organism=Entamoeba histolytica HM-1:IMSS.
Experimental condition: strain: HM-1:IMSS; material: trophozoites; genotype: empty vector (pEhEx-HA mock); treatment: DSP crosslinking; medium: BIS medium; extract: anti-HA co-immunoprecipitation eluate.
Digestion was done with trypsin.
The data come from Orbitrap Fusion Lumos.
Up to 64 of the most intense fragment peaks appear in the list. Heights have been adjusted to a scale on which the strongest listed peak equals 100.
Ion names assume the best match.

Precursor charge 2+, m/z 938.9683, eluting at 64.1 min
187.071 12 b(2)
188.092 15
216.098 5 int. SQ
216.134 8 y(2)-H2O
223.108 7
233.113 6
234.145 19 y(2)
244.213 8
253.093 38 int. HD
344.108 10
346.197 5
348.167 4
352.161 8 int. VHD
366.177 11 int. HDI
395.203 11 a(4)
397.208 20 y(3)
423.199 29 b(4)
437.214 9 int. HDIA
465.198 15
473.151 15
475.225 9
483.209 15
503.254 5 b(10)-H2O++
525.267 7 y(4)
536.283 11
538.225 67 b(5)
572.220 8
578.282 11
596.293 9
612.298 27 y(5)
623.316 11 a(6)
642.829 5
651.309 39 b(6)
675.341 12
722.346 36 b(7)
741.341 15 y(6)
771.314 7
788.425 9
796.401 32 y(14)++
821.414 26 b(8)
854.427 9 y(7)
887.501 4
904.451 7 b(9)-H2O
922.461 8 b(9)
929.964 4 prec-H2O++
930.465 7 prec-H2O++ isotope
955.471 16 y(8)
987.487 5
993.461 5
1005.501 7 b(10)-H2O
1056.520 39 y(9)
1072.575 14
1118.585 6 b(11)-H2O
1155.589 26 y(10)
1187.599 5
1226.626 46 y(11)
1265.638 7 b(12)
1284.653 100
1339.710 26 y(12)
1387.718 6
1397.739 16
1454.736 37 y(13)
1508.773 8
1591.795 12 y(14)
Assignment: DAVHDIAVTTLESQYSK (99%)
Elemental formula: C81H129N21O30 | Monoisotopic mass: 1875.9214 Da | Share of listed intensity explained: 67% | Backbone bonds with an ion: 14 of 16 | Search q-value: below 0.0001